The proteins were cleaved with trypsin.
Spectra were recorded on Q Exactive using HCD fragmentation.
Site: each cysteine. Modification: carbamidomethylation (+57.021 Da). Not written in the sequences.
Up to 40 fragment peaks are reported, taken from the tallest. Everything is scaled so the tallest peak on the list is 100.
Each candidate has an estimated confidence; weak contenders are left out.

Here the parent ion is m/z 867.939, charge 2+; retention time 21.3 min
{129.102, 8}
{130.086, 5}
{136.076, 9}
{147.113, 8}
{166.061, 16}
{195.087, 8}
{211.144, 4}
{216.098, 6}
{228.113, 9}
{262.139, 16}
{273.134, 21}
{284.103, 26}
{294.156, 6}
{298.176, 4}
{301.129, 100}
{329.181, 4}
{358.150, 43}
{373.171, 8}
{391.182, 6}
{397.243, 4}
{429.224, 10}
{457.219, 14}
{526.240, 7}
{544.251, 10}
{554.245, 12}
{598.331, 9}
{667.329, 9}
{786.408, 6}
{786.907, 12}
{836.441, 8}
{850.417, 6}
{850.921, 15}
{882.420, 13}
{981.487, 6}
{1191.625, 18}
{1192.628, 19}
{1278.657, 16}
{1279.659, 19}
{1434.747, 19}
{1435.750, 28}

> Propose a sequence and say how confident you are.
{"YHGVSPIVSQLYEDK": "99%"}

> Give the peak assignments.
y1-H2O 129.102, y1-NH3 130.086, immonium Y 136.076, y1 147.113, int HG 195.087, int PI 211.144, int SQ 216.098, y2 262.139, a2 273.134, int HGV 294.156, int SPI 298.176, b2 301.129, int SQL 329.181, b3 358.150, y3-H2O 373.171, y3 391.182, int VSPI 397.243, a4 429.224, b4 457.219, b5-H2O 526.240, b5 544.251, y4 554.245, y5 667.329, y14++ 786.408, y14++ 13C 786.907, y7 882.420, y8 981.487, y10 1191.625, y10 13C 1192.628, y11 1278.657, y11 13C 1279.659, y13 1434.747, y13 13C 1435.750

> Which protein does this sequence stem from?
Tryptophan synthase beta chain (trpB, A3DER4, Acetivibrio thermocellus), residues 342 to 356.